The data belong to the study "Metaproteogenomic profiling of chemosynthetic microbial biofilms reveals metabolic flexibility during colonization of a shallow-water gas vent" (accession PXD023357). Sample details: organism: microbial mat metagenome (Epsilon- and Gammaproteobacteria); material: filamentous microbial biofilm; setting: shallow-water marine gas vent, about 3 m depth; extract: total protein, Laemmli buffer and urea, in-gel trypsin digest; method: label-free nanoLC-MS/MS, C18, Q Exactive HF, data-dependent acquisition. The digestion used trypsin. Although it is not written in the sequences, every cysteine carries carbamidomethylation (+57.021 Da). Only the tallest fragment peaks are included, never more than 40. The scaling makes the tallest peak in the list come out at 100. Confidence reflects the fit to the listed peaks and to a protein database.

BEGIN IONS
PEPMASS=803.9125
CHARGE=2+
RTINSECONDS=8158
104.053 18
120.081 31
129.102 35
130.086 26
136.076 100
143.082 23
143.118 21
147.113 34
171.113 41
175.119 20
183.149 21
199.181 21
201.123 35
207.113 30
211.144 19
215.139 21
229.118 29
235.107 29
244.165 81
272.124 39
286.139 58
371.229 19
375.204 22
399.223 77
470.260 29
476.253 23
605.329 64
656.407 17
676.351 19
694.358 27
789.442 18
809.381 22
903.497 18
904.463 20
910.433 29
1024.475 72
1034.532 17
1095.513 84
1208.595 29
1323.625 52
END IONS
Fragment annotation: nothing assigned
Sequences that fit: unknown
Neutral mass: 1605.810 Da